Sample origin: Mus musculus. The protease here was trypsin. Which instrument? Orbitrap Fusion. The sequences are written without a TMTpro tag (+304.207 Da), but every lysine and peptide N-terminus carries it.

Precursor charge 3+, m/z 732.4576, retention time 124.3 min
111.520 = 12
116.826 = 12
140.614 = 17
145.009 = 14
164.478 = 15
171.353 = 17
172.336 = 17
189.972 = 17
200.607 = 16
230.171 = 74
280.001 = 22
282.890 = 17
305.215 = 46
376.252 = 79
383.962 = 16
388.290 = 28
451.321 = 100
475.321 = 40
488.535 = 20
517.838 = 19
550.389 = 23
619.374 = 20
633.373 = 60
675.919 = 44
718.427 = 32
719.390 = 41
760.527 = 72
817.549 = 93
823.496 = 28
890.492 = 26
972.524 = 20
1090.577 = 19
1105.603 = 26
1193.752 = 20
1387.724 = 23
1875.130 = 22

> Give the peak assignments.
* 451.321 = y1
* 550.389 = y2
* 760.527 = y4
* 817.549 = y5
* 376.252 = b1
* 475.321 = b2
* 719.390 = b4
* 633.373 = b6²⁺
* 718.427 = b8²⁺
* 823.496 = b10²⁺
* 305.215 = tag ion

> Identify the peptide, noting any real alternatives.
  AVEDKNIGPLVK, probability 99%

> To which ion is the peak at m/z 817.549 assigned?
Peak at m/z 817.549, assigned y5: the last 5 residues (GPLVK), charge 1+.

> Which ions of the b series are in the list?
b1, b2, b4, b6, b8 and b10.

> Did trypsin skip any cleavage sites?
After K5; 1 in total.